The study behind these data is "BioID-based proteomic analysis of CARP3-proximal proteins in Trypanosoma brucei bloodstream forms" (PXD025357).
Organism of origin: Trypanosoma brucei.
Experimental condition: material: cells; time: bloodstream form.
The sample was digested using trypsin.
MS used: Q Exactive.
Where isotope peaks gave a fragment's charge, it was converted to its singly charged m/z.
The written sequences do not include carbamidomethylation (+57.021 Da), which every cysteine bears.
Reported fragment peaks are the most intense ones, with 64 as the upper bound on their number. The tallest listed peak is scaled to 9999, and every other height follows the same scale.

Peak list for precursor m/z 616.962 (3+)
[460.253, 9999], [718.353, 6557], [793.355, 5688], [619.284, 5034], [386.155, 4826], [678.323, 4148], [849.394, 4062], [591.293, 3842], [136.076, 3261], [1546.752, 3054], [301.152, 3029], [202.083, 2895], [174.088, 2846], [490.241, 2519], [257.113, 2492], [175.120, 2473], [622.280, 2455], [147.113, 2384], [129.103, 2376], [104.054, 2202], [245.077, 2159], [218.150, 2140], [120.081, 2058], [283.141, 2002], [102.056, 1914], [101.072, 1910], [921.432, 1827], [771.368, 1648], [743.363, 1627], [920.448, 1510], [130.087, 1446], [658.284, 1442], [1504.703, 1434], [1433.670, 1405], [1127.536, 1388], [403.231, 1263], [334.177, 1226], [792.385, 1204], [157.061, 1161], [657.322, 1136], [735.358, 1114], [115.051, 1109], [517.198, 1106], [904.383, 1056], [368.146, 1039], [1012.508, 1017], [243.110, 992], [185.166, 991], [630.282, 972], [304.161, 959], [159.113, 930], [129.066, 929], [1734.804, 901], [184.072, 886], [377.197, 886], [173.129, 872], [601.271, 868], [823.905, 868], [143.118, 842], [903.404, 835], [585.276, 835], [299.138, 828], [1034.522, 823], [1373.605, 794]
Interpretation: NSVLTYLLQDSMGGQAK + an aluminium ion in place of three protons (+23.958 Da) (site open)
Certainty: 0.90
Other candidates: nothing close
Protein match: Kinesin-like protein (Tb10.61.1750, Q388B7)
Annotation:
imm(Q)	101.072
imm(M)	104.054
y1-H2O	129.103
y1-NH3	130.087
imm(Y)	136.076
y1	147.113
a2	174.088
b2-H2O	184.072
b2	202.083
y2	218.150
int(GGQ)	243.110
b3-H2O	283.141
b3	301.152
y4	403.231
y5	460.253
y6	591.293
y7	678.323